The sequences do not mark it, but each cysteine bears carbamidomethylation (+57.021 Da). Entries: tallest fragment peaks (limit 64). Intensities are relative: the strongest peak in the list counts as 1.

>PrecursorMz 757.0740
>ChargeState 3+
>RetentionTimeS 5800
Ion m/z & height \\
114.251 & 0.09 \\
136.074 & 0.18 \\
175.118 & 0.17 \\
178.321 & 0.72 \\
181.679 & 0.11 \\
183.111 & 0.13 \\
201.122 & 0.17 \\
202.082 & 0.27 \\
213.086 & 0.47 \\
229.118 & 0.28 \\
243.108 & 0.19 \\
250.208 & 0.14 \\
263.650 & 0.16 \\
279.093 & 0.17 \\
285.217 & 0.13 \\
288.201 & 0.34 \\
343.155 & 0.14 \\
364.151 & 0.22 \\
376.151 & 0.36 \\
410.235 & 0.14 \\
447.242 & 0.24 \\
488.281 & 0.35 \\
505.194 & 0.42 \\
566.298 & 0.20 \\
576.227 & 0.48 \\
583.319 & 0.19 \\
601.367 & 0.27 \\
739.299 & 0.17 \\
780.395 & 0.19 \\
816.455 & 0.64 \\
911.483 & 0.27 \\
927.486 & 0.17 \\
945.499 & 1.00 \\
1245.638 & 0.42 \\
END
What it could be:
1) QLNQVQSLISNVESQLAEIR (0.90)
Modified residues: none
Molecular formula: C96H165N29O34
Calculated monoisotopic mass: 2268.2074 Da
Precursor mass error: -3.2 ppm
Explained intensity: 55%
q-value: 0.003
Order not shown by the fragments: Q1-V5, Q6-L8, S10-V12, S14-Q15, A17-E18
What each peak is:
ion	m/z
y1	175.118
internal-SL-H2O	183.111
internal-SL	201.122
internal-SN	202.082
internal-VE	229.118
internal-NQ	243.108
y2	288.201
y4	488.281
b5-NH3	566.298
b5	583.319
y5	601.367
b7-H2O	780.395
y7	816.455
b8	911.483
y8-H2O	927.486
y8	945.499
y11	1245.638

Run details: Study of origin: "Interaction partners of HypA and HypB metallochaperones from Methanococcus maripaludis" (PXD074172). The specimen is from Methanococcus maripaludis. Enzyme used for proteolysis: trypsin. Run on Orbitrap Fusion Lumos.